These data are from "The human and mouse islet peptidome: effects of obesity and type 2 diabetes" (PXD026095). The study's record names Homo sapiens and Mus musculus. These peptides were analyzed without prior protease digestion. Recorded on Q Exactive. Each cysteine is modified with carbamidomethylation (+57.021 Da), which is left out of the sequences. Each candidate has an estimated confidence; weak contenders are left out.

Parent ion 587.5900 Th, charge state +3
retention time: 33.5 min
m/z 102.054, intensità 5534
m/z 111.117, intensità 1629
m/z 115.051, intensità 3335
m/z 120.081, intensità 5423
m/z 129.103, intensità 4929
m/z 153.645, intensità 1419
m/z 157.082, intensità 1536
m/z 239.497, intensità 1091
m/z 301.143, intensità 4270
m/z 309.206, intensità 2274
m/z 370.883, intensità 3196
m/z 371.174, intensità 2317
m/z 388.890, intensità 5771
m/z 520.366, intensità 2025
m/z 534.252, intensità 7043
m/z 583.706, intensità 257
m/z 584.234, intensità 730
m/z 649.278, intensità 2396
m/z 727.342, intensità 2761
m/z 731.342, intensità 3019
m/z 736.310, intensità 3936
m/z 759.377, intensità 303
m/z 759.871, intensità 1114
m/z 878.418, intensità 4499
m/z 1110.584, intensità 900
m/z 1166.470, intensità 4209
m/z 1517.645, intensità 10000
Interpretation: GGEPRAYFM[Oxidation]SDTREE (prob. 99%)
Monoisotopic mass: 1759.7472 Da | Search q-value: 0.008 | Source protein: Secretogranin-1 (CHGB, P05060) | Protein's organism: Homo sapiens | Stretches of unproven order: P4-Y7, T12-E15
Peaks accounted for:
m/z 102.054: Imm-E
m/z 115.051: b2
m/z 120.081: Imm-F
m/z 534.252: y4
m/z 649.278: y5
m/z 731.342: b7
m/z 736.310: y6
m/z 878.418: b8
m/z 1517.645: y12